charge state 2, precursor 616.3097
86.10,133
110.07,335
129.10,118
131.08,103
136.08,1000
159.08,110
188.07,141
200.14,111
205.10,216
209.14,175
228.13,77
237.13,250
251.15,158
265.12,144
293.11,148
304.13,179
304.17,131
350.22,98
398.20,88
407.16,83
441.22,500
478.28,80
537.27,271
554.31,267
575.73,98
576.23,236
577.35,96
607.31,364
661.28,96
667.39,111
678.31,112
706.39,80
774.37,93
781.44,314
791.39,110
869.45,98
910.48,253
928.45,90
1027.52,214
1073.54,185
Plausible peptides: {"GTYENLIHVW": "almost certain, 99%"}
Matched intensity: 87%; From protein: E3 ubiquitin-protein ligase TRAF7 (TRAF7, Q6Q0C0); Protein positions: 575-584; Species: Homo sapiens; Observed mass: 1230.605 Da; Order not shown by the fragments: G1-T2
Peak assignments: imm Y = 136.08, y3 = 441.22, precursor-H2O^2+ = 607.31, imm H = 110.07, y6 = 781.44, y8^2+ = 537.27, y4 = 554.31, y7 = 910.48, int HV = 237.13, y1 = 205.10, b9 = 1027.52, y8 = 1073.54, b3-H2O = 304.13, int HV-CO = 209.14, int IH = 251.15, int YE = 293.11, int TY = 265.12, imm L/I = 86.10, y2 = 304.17, b6 = 678.31, y5 = 667.39, int NL-CO = 200.14, b2 = 159.08, b7 = 791.39, a2 = 131.08, int IHV = 350.22, b6-NH3 = 661.28, b7-NH3 = 774.37, b8 = 928.45, int YEN = 407.16, int NLIH = 478.28, int NL = 228.13

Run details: Derived from Homo sapiens. Sample conditions: run type: fraction series; strain: SK-N-MC expressing HLA-A*02:01; material: cells; health: Ewing sarcoma; treatment: interferon gamma; dose: 100 IU/mL; time: 24 h; extract: HLA class I peptides (bb7.2 immunoprecipitation); fraction: 1. The peptides were not produced by a protease digestion step. These are HCD spectra acquired on Orbitrap Fusion.